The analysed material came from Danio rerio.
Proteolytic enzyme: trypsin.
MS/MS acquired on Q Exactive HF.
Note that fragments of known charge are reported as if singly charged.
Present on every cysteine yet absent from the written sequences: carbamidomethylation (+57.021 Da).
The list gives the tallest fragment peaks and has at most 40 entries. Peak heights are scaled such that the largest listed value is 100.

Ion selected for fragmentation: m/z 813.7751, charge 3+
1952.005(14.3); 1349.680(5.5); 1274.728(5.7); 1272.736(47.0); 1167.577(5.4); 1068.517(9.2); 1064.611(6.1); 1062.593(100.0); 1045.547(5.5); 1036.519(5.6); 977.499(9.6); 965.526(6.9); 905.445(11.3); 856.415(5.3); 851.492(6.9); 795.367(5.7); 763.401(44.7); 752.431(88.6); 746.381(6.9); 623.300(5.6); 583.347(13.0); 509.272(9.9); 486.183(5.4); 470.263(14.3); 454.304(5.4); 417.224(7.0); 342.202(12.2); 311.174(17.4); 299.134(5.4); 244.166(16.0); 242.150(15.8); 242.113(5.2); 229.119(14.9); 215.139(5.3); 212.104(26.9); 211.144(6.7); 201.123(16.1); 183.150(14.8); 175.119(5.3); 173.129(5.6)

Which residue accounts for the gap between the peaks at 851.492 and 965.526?
A difference of 114.034 is observed; it matches asparagine (N), residue mass 114.043.

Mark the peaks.
244.166  y2 +PK
454.304  y4 +PL
752.431  y7 +PSN
851.492  y8 +V
965.526  y9 +N
1062.593  y10 +P
1272.736  y12 +PL
229.119  b2 +DL
342.202  b3 +L
470.263  b4 +Q
583.347  b5 +I
1068.517  b10
1167.577  b11 +V
201.123  a2
183.150  internal-PL-CO
211.144  internal-PL
212.104  internal-PN
242.113  internal-SGP
242.150  internal-LQ
299.134  internal-PSN
311.174  internal-PNV
509.272  internal-PSNPL

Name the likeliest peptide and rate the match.
DLLQISGPEDVPLPNVPSNPLPK (near certain, 99%)

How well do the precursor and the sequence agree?
Theory gives m/z 813.7758; the error is then -0.9 ppm.

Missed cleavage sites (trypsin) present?
Zero.

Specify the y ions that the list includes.
y2, y4, y7, y8, y9, y10 and y12.

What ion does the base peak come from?
The peak at m/z 1062.593 is assigned to y10, which represents the last 10 residues (PNVPSNPLPK), charge 1+.